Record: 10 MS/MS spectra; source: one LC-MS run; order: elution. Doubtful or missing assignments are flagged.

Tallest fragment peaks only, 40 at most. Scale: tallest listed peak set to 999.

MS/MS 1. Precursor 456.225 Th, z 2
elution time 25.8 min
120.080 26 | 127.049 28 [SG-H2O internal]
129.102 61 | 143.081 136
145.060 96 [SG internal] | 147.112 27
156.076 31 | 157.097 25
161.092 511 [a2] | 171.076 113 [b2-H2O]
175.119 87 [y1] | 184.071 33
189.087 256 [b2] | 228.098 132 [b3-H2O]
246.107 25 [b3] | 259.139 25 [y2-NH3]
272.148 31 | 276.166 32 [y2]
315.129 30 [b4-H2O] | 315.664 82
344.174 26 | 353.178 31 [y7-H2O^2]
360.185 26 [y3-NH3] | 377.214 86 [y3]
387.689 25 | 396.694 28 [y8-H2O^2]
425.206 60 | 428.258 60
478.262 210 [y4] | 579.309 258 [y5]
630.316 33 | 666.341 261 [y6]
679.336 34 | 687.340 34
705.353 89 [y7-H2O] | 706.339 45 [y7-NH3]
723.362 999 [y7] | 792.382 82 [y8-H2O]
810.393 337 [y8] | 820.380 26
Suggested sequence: TSGSTTTTR
Probability: 99%
Intensity explained: 83%; Protein match: Fibrinogen alpha chain (FGA, P02671); Observed mass: 910.435 Da; Termini: one end was not made by the enzyme; Residues whose order the peaks leave open: none

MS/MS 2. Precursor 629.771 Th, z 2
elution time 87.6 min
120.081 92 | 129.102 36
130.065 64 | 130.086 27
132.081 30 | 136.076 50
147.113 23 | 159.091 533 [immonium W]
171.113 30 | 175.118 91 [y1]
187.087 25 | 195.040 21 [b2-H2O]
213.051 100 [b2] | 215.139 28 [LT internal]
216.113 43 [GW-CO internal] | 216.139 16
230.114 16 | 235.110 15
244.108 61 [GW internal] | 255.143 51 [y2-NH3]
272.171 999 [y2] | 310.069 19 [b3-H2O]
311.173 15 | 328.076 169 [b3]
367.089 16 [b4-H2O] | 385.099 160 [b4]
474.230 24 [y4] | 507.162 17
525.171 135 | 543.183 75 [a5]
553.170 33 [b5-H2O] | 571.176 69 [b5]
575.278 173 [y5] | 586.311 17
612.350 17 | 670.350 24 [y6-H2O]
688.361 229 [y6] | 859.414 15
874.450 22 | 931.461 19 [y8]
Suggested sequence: DN[Ammonia-loss]DGWLTSDPR
Probability: 75%
Observed mass: 1257.527 Da

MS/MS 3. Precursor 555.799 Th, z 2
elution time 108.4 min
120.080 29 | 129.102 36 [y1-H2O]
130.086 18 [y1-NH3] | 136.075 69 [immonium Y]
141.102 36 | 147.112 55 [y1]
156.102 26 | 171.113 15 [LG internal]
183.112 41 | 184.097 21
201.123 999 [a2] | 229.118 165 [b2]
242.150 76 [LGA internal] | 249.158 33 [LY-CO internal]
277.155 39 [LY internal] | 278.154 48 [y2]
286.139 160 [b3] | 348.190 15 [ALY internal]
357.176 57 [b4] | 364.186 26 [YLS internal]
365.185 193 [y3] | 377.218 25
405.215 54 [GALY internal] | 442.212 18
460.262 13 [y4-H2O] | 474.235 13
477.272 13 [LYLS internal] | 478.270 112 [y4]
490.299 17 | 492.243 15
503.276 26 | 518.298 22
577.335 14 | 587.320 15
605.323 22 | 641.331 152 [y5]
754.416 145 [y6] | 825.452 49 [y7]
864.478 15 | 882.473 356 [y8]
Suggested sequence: DLGALYLSMK
Probability: 99%
Intensity explained: 89%; Protein match: Pleckstrin (PLEK, P08567); Observed mass: 1109.583 Da; Termini: one end was not made by the enzyme; Residues whose order the peaks leave open: D1-L2

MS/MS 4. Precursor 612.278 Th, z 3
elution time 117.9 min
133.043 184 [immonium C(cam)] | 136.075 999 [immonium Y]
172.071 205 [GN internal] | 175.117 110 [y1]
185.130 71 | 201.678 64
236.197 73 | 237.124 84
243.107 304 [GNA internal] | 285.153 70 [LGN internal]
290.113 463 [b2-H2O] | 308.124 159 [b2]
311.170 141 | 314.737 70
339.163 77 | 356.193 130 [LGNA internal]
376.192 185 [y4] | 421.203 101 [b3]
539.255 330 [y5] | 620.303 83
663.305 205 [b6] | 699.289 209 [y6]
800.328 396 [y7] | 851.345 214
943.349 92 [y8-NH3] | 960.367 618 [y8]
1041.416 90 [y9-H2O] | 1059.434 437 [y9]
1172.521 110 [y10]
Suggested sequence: [Carbamyl]-TYLGNALVC[Carbamidomethyl]TC[Carbamidomethyl]YGGSR
Probability: 90%
Intensity explained: 86%; Protein match: Fibronectin (FN1, P02751); Observed mass: 1833.812 Da; Residues whose order the peaks leave open: T1-Y2, G4-A6, G13-S15

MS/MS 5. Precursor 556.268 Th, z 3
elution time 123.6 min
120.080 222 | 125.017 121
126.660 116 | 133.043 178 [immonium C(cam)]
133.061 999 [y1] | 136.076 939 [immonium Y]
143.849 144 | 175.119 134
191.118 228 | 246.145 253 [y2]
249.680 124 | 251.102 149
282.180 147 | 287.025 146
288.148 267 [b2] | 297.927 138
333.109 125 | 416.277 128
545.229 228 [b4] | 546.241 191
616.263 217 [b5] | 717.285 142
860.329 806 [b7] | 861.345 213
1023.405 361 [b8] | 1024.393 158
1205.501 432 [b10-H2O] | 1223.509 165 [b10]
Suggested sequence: RMPC[Carbamidomethyl]AEDYLSVVLN
Probability: 99%
Intensity explained: 65%; Protein match: Albumin (ALB, P02768); Observed mass: 1665.782 Da; Termini: one end was not made by the enzyme; Residues whose order the peaks leave open: R1-M2, P3-C4, E6-D7, L9-S10

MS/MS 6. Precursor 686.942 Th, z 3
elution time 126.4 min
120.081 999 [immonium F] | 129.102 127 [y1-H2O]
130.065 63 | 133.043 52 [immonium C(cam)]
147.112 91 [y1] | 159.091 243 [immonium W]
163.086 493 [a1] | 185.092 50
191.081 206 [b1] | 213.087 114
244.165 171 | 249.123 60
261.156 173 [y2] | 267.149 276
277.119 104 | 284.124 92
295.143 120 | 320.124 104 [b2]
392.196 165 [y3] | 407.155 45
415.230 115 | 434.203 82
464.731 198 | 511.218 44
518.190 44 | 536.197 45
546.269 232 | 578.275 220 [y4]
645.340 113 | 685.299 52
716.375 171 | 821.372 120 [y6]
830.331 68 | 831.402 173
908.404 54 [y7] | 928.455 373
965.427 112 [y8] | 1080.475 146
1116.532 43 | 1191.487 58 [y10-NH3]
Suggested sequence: [Carbamyl]-FEGNC[Carbamidomethyl]AEQDGSGWWMNK
Probability: 85%
Intensity explained: 52%; Protein match: Fibrinogen gamma chain (FGG, P02679); Observed mass: 2057.804 Da; Residues whose order the peaks leave open: G3-D9, G12-W13

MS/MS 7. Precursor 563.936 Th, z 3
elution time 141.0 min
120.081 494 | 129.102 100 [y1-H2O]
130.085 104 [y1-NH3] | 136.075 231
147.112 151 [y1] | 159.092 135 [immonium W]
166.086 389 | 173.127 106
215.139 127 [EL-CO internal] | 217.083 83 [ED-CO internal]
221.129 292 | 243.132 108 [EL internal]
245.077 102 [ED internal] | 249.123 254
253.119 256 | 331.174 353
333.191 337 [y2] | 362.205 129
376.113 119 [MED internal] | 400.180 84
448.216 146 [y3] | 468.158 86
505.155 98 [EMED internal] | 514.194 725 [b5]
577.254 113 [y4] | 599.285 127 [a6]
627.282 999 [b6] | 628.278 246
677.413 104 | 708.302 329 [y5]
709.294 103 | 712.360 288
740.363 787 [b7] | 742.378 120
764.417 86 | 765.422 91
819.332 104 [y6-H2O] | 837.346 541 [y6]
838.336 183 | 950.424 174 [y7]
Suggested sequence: M[Oxidation]GPT[Dehydrated]ELLIEMEDWK
Probability: 55%
Other contenders: M[Oxidation]GPTE[Dehydrated]LLIEMEDWK 20%; MGP[Oxidation]T[Dehydrated]ELLIEMEDWK 5%
Protein match: Fibrinogen beta chain (FGB, P02675); Observed mass: 1688.786 Da

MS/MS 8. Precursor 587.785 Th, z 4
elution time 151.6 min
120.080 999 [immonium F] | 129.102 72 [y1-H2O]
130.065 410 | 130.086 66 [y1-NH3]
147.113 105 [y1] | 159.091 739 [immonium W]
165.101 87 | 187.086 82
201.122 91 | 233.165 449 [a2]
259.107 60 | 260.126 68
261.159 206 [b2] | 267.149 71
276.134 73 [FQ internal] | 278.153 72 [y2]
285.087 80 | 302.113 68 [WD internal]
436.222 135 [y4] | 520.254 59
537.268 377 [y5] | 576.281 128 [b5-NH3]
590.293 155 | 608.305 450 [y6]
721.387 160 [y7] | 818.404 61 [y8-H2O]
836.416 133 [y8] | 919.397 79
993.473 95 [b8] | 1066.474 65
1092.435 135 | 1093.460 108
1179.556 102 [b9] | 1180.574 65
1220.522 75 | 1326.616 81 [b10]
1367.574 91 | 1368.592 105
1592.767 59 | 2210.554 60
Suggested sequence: LFFQGDREWFWDLATGTMK
Probability: 99%
Intensity explained: 70%; Protein match: Hemopexin (HPX, P02790); Observed mass: 2347.111 Da; Termini: one end was not made by the enzyme; Residues whose order the peaks leave open: L1-F2, F3-E8, G16-T17

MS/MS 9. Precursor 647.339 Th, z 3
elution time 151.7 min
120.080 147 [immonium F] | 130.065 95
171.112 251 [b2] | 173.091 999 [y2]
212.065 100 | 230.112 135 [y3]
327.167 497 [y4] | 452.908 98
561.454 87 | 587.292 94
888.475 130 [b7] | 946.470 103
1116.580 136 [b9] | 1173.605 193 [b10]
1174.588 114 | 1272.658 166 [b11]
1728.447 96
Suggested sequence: VALFRDWIDGVLNNPGPG
Probability: 90%
Intensity explained: 77%; Protein match: Azurocidin (AZU1, P20160); Observed mass: 1938.995 Da; Termini: one end was not made by the enzyme; Residues whose order the peaks leave open: V1-A2, L3-W7, I8-D9, L12-N14, P17-G18

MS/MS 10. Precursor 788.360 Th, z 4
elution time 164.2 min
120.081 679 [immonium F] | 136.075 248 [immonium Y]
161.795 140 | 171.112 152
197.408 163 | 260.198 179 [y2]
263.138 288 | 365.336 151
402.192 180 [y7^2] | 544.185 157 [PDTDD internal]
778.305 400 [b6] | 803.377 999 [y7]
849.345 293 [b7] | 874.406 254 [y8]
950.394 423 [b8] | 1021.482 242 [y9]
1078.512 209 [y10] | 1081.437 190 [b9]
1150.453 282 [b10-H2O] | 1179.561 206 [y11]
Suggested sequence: [Carbamyl]-YRGDQDATMSILDISMMTGFAPDTDDLK
Probability: 40%
Observed mass: 3149.411 Da

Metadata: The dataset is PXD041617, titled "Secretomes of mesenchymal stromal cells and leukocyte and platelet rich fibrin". Organism(s): Homo sapiens. The study compares the secreted proteome of human bone marrow mesenchymal stromal cells with that of leukocyte- and platelet-rich fibrin, an established growth-factor therapy, in the context of wound healing and regeneration. Conditioned media from three donors per group were analysed by label-free quantitative proteomics, with an additional pooled sample per group. Experimental condition: material: L-PRF conditioned medium; extract: conditioned medium, 3 kDa ultrafiltration. Digestion enzyme: trypsin. These are HCD spectra acquired on LTQ Orbitrap Elite.